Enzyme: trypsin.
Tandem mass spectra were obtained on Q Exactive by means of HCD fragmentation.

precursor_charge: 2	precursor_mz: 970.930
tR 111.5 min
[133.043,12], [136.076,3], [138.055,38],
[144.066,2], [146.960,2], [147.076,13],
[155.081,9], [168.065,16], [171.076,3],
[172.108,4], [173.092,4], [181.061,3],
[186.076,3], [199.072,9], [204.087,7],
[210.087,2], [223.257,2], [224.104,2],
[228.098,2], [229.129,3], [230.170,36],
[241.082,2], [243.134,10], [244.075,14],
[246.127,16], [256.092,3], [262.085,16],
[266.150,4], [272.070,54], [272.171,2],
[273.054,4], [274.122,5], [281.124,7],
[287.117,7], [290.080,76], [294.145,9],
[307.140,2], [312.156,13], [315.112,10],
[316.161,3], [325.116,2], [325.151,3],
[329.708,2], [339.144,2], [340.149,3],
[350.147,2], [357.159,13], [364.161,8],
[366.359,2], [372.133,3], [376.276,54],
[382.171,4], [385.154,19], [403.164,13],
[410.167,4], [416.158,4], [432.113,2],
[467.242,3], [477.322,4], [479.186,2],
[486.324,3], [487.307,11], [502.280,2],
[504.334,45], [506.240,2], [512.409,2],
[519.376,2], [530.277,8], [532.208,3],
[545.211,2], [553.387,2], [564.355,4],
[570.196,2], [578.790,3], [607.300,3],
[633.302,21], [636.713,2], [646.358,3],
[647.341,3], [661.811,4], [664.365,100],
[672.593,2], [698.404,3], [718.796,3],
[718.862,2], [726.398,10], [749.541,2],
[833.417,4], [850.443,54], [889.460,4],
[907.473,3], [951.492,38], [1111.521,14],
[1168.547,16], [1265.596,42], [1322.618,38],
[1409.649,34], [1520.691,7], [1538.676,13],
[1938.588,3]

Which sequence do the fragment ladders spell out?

Precursor neutral mass is 1939.845 Da (m/z 970.930, charge state 2+).

Start at 19.018 (water plus a proton) and follow the y series from the C-terminus:
y1 376.276: +357.258 = K(+229.16)
y2 504.334: +128.058 = Q
y3 664.365: +160.031 = C(+57.02)
y4 850.443: +186.078 = W
y5 951.492: +101.049 = T
y6 1111.521: +160.029 = C(+57.02)
y7 1168.547: +57.026 = G
y8 1265.596: +97.049 = P
y9 1322.618: +57.022 = G
y10 1409.649: +87.031 = S
End of the y ladder to MH+: 531.20 = a gap that this step does not resolve

b series from the N-terminal end, starting value H+ (1.007):
b2 290.080: +289.073 = a gap that could be C(+57.02) + E
b3 403.164: +113.084 = L/I
b4 532.208: +129.044 = E

Reading, N- to C-terminus: (289.073 Da)LESGPGC(+57.02)TWC(+57.02)QK(+229.16) (unresolved stretches are given as masses). Mass does not tell L from I, so L stands for either.

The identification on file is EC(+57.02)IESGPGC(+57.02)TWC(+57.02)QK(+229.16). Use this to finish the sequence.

289.073 = EC(+57.02) (calculated 289.073)
Total: 1939.843 Da calculated, 1939.845 Da from the precursor.

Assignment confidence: confident
Fragment annotation:
* 133.043 = C(cam) immonium
* 155.081 = internal GP
* 230.170 = intact tag
* 243.134 = internal IE
* 246.127 = internal C(+57.02)I-CO
* 262.085 = a2
* 272.070 = b2-H2O
* 274.122 = internal C(+57.02)I
* 290.080 = b2
* 315.112 = internal PGC(+57.02)
* 372.133 = internal GPGC(+57.02)
* 376.276 = y1
* 385.154 = b3-H2O
* 403.164 = b3
* 416.158 = internal PGC(+57.02)T
* 486.324 = y2-H2O
* 487.307 = y2-NH3
* 504.334 = y2
* 532.208 = b4
* 633.302 = y8^2+
* 646.358 = y3-H2O
* 647.341 = y3-NH3
* 661.811 = y9^2+
* 664.365 = y3
* 833.417 = y4-NH3
* 850.443 = y4
* 951.492 = y5
* 1111.521 = y6
* 1168.547 = y7
* 1265.596 = y8
* 1322.618 = y9
* 1409.649 = y10
* 1520.691 = y11-H2O